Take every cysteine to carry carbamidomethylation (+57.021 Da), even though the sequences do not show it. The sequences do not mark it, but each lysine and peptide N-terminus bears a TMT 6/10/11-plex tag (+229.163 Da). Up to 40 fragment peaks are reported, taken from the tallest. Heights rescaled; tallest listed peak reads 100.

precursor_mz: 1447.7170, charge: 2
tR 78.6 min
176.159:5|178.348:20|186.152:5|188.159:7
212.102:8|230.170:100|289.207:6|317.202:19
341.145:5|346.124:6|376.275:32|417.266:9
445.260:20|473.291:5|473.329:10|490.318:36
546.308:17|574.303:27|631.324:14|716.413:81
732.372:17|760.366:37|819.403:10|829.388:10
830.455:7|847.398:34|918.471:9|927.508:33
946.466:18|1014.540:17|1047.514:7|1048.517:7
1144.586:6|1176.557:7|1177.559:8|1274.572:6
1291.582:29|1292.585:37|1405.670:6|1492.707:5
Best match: SQEGESVTEDISFLESPNPENK
Confidence: 0.99
Formula: C118[13C]8H198N28[15N]2O47
Error: -1.4 ppm
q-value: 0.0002
Organism: Homo sapiens
Neutral mass: 2893.419 Da
Order not fixed by the main ion series: I11-E15, P19-E20
Annotation: tag ion (230.170), y4 (716.413), b5 (760.366), b10 13C (1292.585), y2 (490.318), b6 (847.398), y6 (927.508), y1 (376.275), b10 (1291.582), b3 (574.303), b2 (445.260), b1 (317.202), b7 (946.466), a5 (732.372), a3 (546.308), y7 (1014.540), b4 (631.324), b6-H2O (829.388), a6 (819.403), a7 (918.471), a2 (417.266), int. PN (212.102), b9 13C (1177.559), b8 13C (1048.517), b9 (1176.557), y5 (830.455), b8 (1047.514), a1 (289.207), int. TED (346.124), y2-NH3 (473.291), int. NPE (341.145)

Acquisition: The study's record names Homo sapiens and Mus musculus. Conditions of this sample: material: patient-derived xenograft tumor; clinical group: ER-positive breast cancer; fraction: 05. Proteins were subjected to digestion with trypsin. Instrument and fragmentation method: LTQ Orbitrap, HCD.